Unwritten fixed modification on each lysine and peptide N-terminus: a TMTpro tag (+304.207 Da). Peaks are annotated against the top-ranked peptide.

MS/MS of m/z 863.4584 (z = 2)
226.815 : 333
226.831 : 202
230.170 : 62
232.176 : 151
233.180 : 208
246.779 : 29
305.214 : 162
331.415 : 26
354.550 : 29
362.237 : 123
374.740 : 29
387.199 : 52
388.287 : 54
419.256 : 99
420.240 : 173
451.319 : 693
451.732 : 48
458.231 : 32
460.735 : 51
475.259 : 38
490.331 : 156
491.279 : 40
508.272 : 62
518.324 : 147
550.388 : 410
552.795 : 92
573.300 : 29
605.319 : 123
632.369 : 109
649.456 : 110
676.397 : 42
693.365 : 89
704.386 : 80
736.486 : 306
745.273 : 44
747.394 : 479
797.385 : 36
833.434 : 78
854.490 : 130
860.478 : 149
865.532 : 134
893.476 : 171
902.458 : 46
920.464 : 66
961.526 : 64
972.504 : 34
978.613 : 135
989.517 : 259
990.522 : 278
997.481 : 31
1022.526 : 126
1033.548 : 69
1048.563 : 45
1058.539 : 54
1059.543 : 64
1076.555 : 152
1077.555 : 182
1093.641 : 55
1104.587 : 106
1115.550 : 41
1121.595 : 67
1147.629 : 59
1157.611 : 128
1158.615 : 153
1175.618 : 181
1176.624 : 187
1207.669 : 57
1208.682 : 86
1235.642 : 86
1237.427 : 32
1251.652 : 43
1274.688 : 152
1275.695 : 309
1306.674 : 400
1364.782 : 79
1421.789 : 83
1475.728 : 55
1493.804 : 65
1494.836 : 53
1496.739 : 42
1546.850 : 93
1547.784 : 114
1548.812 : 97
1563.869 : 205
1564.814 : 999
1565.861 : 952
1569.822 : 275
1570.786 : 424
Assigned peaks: y5 475.26; y7 693.37; y9 893.48; y10 1022.53; y11 1121.60; y12 1235.64; y13 1306.67; b1 420.24; b2 491.28; b3 605.32; b4 704.39; b5 833.43; b6 920.46; b7 1033.55; b8 1104.59; b9 1251.65; y4-NH3 387.20; y5-NH3 458.23; y11-NH3^2+ 552.80; b6-H2O 902.46; a4 676.40; whole tag 305.21
First choice: DANVESLAFATGAR, probability 0.99
Chemical formula: C68[13C]7H121N19[15N]2O25
Share of listed intensity explained: 17%
Source protein: Transport protein involved in the [Fe-S] cluster assembly (sufD, Q6MRA4)
Protein's organism: Bdellovibrio bacteriovorus
Probable co-eluting peptide: GGVNDLESVVK (2+), giving b2 419.26; y1 451.32; b3 518.32; y2 550.39; b4 632.37; y3 649.46; y4 736.49; b5 747.39; b6 860.48; y5 865.53; y6 978.61; b7 989.52; b8 1076.56; y7 1093.64; b9 1175.62; b10 1274.69

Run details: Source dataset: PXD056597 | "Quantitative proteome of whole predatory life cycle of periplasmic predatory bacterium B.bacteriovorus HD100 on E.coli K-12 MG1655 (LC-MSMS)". The sample was obtained from Bdellovibrio bacteriovorus HD100. The protein sample was treated with trypsin for digestion. Instrument for these spectra: Orbitrap Fusion Lumos.